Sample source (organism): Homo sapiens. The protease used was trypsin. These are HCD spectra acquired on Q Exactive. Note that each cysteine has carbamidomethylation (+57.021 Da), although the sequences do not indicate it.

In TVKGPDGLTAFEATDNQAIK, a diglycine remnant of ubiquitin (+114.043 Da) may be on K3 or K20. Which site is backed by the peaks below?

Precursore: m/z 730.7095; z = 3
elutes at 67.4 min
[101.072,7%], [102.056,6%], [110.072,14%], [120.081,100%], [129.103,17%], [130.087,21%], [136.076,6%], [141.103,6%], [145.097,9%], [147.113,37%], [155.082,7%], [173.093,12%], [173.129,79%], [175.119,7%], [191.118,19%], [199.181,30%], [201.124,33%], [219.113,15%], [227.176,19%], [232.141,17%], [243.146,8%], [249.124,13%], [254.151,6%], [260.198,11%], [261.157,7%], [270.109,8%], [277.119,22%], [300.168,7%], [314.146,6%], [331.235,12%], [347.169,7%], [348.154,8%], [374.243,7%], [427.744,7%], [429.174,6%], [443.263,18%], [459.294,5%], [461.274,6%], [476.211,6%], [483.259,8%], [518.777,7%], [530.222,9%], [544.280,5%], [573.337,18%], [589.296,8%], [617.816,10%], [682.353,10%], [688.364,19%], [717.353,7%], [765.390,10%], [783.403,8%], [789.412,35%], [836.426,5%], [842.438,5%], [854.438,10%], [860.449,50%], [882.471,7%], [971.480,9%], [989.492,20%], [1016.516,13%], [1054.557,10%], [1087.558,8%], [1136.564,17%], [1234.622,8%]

There is a fit between y1 at 147.113, y7 at 789.412 and y8 at 860.449 and K3, and none between y1 at 147.113, y7 at 789.412 and y8 at 860.449 and K20. The modification sits at K3, so the peptide is TVK(gg)GPDGLTAFEATDNQAIK.

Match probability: 99%
Identified fragments: [(120.081, "immonium F"), (173.129, "a2"), (860.449, "y8"), (147.113, "y1"), (789.412, "y7"), (201.124, "b2"), (277.119, "internal FE"), (130.087, "y1-17"), (989.492, "y9"), (688.364, "y6"), (191.118, "internal AF-28"), (443.263, "b3"), (573.337, "y5"), (129.103, "y1-18"), (1136.564, "y10"), (219.113, "internal AF"), (249.124, "internal FE-28"), (331.235, "y3"), (173.093, "internal TA"), (260.198, "y2"), (1054.557, "b10"), (145.097, "internal TA-28"), (971.480, "y9-18"), (483.259, "b4-17"), (270.109, "internal GPD"), (348.154, "internal AFE"), (882.471, "b8"), (101.072, "immonium Q"), (155.082, "internal GP"), (518.777, "b10-18^2"), (300.168, "internal K(gg)G"), (102.056, "immonium E"), (314.146, "internal NQA"), (429.174, "internal DNQA"), (459.294, "y4"), (842.438, "y8-18")]